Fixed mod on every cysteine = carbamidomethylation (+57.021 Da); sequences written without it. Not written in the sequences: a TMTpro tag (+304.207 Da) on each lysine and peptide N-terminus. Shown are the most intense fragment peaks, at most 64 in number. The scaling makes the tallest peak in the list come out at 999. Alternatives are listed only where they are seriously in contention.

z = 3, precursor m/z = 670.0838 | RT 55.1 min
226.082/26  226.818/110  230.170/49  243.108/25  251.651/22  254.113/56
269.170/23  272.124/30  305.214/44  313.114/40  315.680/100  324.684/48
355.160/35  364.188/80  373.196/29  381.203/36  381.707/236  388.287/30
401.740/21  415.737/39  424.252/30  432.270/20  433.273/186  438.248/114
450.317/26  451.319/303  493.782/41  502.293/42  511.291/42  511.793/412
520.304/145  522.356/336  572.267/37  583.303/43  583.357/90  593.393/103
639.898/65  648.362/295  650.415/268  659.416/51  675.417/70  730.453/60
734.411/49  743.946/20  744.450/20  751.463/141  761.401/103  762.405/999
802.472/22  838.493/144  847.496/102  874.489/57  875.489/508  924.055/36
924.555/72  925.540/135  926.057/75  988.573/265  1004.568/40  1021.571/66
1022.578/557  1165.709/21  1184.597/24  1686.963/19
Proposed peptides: {"KVEEAIAHAK": "highly likely"}
Modified residues: only the fixed ones | Molecular formula: C72[13C]21H157N17[15N]6O24 | Theoretical neutral mass: 2007.2298 Da | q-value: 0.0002 | Organism: Bdellovibrio bacteriovorus | Observed mass: 2007.230 Da | Residues the ladder does not order: K1-A5
Explained peaks: y1 +K = 451.319, y2 +A = 522.356, y3 +H = 659.416, y4 +A = 730.453, b5 = 1165.709, b5²⁺ = 583.357, b6²⁺ +I = 639.898, b7²⁺ +A = 675.417, b8²⁺ +H = 743.946, intact tag = 305.214, b8²⁺ 13C = 744.450
Likely also present: GASQNIIPSSTGAAK, 3+, precursor 670.72. Ions: b2 = 433.273, b3 = 520.304, y3 = 593.393, b4 = 648.362, y4 = 650.415, y5 = 751.463, b5 = 762.405, y6 = 838.493, b6 = 875.489, b7 = 988.573, y8 = 1022.578

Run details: Organism(s): Bdellovibrio bacteriovorus HD100. Experimental condition: strain: HD100 and K-12 MG1655; material: cell pellet; genotype: wild type; medium: Ca/HEPES buffer. Proteins were subjected to digestion with trypsin. Mass spectrometer used: Orbitrap Fusion Lumos.